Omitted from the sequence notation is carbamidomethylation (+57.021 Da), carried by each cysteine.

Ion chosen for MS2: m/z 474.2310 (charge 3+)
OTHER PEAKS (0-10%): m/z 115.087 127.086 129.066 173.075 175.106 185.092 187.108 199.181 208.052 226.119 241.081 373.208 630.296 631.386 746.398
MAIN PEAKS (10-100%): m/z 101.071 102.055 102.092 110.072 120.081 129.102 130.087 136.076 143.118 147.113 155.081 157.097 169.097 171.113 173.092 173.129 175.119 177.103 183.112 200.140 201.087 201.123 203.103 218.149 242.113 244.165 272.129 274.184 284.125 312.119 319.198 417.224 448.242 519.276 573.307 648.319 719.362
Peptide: TTGLEEAAEAETAK (0.99)
Mods: none; Precursor error: -1.2 ppm; Cleavages seen: 9 of 13; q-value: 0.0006; Species: Homo sapiens; Measured neutral mass: 1419.671 Da; Order not fixed by the main ion series: G3-L4, E5-A7
Peak identities:
129.10 y1-H2O
102.06 imm(E)
130.09 y1-NH3
519.28 y5
147.11 y1
719.36 y7
648.32 y6
218.15 y2
319.20 y3
200.14 y2-H2O
242.11 b3-H2O
203.10 b2
201.12 y2-NH3
448.24 y4
373.21 b4
185.09 b2-H2O
175.11 a2

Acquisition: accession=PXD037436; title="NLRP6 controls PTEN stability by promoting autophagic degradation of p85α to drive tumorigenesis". Sample organism: Homo sapiens. Experimental condition: treatment: Flag-p85α plasmid transfection; extract: anti-Flag immunoprecipitation, SDS-PAGE in-gel digest. Protease used: trypsin. MS2 spectra: HCD, acquired on Q Exactive.